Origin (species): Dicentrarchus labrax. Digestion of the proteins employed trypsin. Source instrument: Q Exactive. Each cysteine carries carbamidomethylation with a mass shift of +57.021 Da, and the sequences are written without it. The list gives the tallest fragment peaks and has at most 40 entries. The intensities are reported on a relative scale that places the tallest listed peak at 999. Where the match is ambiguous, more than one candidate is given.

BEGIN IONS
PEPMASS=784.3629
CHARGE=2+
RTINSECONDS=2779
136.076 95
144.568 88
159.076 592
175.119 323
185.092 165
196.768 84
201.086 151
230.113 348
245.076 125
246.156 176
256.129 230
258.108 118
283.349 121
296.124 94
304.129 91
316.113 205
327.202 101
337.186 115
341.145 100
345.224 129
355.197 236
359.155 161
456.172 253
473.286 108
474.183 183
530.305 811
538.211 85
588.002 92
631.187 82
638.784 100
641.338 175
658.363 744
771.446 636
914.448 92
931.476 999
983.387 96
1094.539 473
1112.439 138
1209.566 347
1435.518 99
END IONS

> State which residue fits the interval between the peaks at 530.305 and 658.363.
The interval measures 128.058 and matches glutamine (Q), residue mass 128.059.

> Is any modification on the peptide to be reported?
No modifications to list.

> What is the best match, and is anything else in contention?
TGAEDYCIQGQVAR, probability 0.99

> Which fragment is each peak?
imm. Y = 136.076 | b2 = 159.076 | y1 = 175.119 | int AE = 201.086 | b3 = 230.113 | int ED = 245.076 | y2 = 246.156 | int GAE = 258.108 | int AED = 316.113 | b4-H2O = 341.145 | y3 = 345.224 | b4 = 359.155 | b5-H2O = 456.172 | y4 = 473.286 | b5 = 474.183 | y5 = 530.305 | y6-NH3 = 641.338 | y6 = 658.363 | y7 = 771.446 | y8-NH3 = 914.448 | y8 = 931.476 | y9 = 1094.539 | y10 = 1209.566

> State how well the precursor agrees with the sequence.
+1.0 ppm, based on a calculated m/z of 784.3621.

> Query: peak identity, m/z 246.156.
The peak at m/z 246.156 belongs to y2, i.e. the last 2 residues (AR), charge 1+.

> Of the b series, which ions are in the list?
b2, b3, b4 and b5.